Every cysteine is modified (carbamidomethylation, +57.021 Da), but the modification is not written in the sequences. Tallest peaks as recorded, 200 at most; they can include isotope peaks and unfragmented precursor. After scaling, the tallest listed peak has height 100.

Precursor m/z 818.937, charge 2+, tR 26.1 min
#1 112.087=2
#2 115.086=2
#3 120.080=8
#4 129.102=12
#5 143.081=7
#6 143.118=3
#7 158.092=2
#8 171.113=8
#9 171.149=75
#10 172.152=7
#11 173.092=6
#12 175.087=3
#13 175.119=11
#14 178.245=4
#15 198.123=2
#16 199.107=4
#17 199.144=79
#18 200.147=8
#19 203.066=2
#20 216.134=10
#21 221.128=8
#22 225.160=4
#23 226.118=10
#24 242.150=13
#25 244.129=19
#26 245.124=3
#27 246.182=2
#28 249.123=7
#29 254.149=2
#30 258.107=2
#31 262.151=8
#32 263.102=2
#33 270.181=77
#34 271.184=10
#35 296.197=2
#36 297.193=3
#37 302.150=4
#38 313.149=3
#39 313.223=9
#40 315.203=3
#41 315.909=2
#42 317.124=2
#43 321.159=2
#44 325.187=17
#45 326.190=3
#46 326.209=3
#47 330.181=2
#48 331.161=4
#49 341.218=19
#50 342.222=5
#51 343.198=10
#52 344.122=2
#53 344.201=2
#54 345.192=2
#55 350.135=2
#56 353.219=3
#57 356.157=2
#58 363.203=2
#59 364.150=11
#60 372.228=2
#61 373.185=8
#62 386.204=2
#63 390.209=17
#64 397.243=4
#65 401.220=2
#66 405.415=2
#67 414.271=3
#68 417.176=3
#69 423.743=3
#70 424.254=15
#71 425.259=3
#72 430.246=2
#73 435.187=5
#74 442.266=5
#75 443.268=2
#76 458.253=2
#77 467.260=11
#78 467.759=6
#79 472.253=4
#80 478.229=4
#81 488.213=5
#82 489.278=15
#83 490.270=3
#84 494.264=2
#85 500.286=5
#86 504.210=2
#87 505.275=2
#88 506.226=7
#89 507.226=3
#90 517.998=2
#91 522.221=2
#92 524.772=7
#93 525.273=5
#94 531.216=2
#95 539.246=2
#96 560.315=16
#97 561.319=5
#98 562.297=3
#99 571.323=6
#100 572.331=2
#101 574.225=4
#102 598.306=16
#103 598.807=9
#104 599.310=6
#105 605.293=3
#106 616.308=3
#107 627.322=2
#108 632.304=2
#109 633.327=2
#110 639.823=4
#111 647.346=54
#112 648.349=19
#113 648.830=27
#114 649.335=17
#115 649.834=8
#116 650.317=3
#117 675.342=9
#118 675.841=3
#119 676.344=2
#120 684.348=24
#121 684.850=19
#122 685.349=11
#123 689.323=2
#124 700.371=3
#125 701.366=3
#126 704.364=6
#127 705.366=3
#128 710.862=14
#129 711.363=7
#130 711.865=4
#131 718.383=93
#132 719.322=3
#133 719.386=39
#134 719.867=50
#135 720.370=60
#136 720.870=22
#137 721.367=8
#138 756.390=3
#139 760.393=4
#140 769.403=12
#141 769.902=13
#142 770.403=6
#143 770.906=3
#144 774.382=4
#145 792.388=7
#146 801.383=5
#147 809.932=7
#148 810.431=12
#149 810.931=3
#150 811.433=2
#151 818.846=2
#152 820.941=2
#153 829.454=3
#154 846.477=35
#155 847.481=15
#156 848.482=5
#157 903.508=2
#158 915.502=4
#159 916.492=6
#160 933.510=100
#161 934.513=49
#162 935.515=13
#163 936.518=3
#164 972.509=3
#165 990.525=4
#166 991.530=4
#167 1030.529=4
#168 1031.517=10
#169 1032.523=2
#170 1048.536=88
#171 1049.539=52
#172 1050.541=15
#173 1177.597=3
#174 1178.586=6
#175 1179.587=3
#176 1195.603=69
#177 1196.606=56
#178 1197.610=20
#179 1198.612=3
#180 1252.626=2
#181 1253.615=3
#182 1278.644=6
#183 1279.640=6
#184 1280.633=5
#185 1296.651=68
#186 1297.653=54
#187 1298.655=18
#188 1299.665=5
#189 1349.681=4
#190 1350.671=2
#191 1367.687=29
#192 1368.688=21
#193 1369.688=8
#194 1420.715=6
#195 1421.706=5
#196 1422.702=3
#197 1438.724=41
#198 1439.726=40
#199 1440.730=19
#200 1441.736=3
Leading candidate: VVAATFDSKASAVQSR (confidence 99%)
Chemical formula: C70H117N21O24 | Intensity explained: 91% | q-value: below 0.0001 | Order taken from the database: none
Marked peaks:
112.087	R-NH3 immonium
115.086	internal-AA-CO
120.080	F immonium
143.081	internal-AA
143.118	internal-VA-CO
158.092	y1-NH3+
171.113	internal-VA
171.149	a2+
172.152	a2+ iso1
173.092	internal-AT
175.119	y1+
198.123	internal-SK-H2O
199.144	b2+
200.147	b2+ iso1
203.066	internal-DS
216.134	internal-SK
221.128	internal-TF-CO
226.118	internal-AAT-H2O
242.150	internal-VAA
244.129	internal-AAT
245.124	y2-NH3+
249.123	internal-TF
262.151	y2+
263.102	internal-FD
270.181	b3+
271.184	b3+ iso1
313.149	internal-DSK-H2O
313.223	a4+
331.161	internal-DSK
341.218	b4+
342.222	b4+ iso1
343.198	internal-VAAT
344.201	internal-VAAT iso1
350.135	internal-FDS
364.150	internal-TFD
373.185	y3-NH3+
386.204	internal-SAVQ
390.209	y3+
414.271	a5+
423.743	y8++
424.254	b5-H2O+
425.259	b5-H2O+ iso1
435.187	internal-ATFD
442.266	b5+
443.268	b5+ iso1
458.253	y9-H2O++
467.260	y9++
467.759	y9++ iso1
472.253	y4-NH3+
478.229	internal-FDSK
489.278	y4+
524.772	y10++
525.273	y10++ iso1
560.315	y5+
561.319	y5+ iso1
571.323	b6-H2O+
572.331	b6-H2O+ iso1
598.306	y11++
598.807	y11++ iso1
599.310	y11++ iso2
639.823	y12-H2O++
647.346	y6+
648.349	y6+ iso1
648.830	y12++
649.335	y12++ iso1
649.834	y12++ iso2
675.342	y13-H2O++
675.841	y13-H2O++ iso1
676.344	y13-H2O++ iso2
684.348	y13++
684.850	y13++ iso1
685.349	y13++ iso2
700.371	y7-H2O+
704.364	b7+
705.366	b7+ iso1
710.862	y14-H2O++
711.363	y14-H2O++ iso1
711.865	y14-H2O++ iso2
718.383	y7+
719.386	y7+ iso1
719.867	y14++
720.370	y14++ iso1
720.870	y14++ iso2
721.367	y14++ iso3
760.393	y15-H2O++
769.403	y15++
769.902	y15++ iso1
770.403	y15++ iso2
770.906	y15++ iso3
809.932	parent-H2O++
810.431	parent-H2O++ iso1
810.931	parent-H2O++ iso2
811.433	parent-H2O++ iso3
829.454	y8-NH3+
846.477	y8+
847.481	y8+ iso1
848.482	y8+ iso2
915.502	y9-H2O+
916.492	y9-NH3+
933.510	y9+
934.513	y9+ iso1
935.515	y9+ iso2
936.518	y9+ iso3
972.509	b10-H2O+
990.525	b10+
991.530	b10+ iso1
1030.529	y10-H2O+
1031.517	y10-NH3+
1032.523	y10-NH3+ iso1
1048.536	y10+
1049.539	y10+ iso1
1050.541	y10+ iso2
1177.597	y11-H2O+
1178.586	y11-NH3+
1179.587	y11-NH3+ iso1
1195.603	y11+
1196.606	y11+ iso1
1197.610	y11+ iso2
1198.612	y11+ iso3
1278.644	y12-H2O+
1279.640	y12-H2O+ iso1
1280.633	y12-H2O+ iso2
1296.651	y12+
1297.653	y12+ iso1
1298.655	y12+ iso2
1299.665	y12+ iso3
1349.681	y13-H2O+
1367.687	y13+
1368.688	y13+ iso1
1369.688	y13+ iso2
1420.715	y14-H2O+
1421.706	y14-H2O+ iso1
1422.702	y14-H2O+ iso2
1438.724	y14+
1439.726	y14+ iso1
1440.730	y14+ iso2
1441.736	y14+ iso3

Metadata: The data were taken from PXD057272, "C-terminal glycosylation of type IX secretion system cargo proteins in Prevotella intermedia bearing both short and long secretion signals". Sample source (organism): Prevotella intermedia ATCC 25611 = DSM 20706. Experimental condition: strain: ATCC 25611; medium: brain-heart infusion and tryptic soy broth with hemin, vitamin K and cysteine; time: 24 h growth. Cleavage enzyme: trypsin. Mass spectrometer used: Orbitrap Fusion Lumos.